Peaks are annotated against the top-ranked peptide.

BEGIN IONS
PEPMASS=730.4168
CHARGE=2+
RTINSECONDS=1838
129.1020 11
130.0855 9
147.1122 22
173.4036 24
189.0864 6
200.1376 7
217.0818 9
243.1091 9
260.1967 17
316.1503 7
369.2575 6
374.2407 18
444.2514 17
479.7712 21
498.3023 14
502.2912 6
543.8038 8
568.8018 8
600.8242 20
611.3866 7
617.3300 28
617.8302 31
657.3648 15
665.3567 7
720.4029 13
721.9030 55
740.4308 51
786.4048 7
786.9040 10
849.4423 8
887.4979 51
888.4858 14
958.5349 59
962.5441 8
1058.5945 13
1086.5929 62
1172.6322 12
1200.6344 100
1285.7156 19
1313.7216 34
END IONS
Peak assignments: y1-H2O+ at 129.1020, y1-NH3+ at 130.0855, y1+ at 147.1122, internal-QN at 243.1091, y2+ at 260.1967, b3+ at 369.2575, y3+ at 374.2407, b7++ at 444.2514, b8++ at 479.7712, b4+ at 498.3023, b9++ at 543.8038, b10++ at 600.8242, b5+ at 611.3866, b11++ at 657.3648, y6+ at 720.4029, p-NH3++ at 721.9030, b6+ at 740.4308, y7+ at 849.4423, b7+ at 887.4979, b8+ at 958.5349, a9+ at 1058.5945, b9+ at 1086.5929, y10-H2O+ at 1172.6322, b10+ at 1200.6344, y11-H2O+ at 1285.7156, b11+ at 1313.7216
Interpretation: RLVELEFAQNIK, almost certain, 99%
Modifications: none
Mass error: -0.3 ppm
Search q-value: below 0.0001
Measured neutral mass: 1458.819 Da
Order not fixed by the main ion series: R1-V3

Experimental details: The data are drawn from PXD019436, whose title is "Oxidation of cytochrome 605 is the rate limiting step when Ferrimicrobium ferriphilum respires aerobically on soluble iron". The sample was prepared from Ferrimicrobium acidiphilum DSM 19497. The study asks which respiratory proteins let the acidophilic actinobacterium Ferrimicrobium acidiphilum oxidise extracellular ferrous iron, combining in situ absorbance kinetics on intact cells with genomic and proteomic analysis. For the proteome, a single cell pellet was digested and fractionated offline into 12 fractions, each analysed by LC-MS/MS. Sample conditions: strain: DSM 19497; material: cells. Cleavage enzyme: trypsin. Spectra were acquired by HCD fragmentation; the instrument was Orbitrap Fusion.